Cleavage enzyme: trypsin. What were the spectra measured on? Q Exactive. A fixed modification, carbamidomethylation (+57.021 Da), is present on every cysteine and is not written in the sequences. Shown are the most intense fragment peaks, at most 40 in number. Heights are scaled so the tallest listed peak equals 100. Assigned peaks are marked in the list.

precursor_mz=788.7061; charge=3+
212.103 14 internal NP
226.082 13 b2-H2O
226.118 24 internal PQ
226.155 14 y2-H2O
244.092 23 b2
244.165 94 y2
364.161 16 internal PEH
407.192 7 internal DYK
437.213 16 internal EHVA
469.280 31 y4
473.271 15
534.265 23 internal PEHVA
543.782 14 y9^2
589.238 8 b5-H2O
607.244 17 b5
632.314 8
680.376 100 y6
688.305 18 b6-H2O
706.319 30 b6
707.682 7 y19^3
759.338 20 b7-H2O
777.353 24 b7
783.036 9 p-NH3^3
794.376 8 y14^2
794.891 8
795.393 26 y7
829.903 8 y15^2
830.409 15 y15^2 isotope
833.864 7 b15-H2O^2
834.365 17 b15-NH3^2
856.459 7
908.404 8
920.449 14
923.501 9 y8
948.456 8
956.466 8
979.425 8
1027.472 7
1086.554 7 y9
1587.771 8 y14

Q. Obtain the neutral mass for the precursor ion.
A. Take the m/z, subtract 1.00728, multiply what remains by 3, and you get 2363.096 Da.

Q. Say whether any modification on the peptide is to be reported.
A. None to report.

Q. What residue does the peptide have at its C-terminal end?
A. Lysine (K)

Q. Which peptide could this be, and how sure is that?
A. ENPEHVAPTSTDYKDPNPQPK
Est. probability: 99%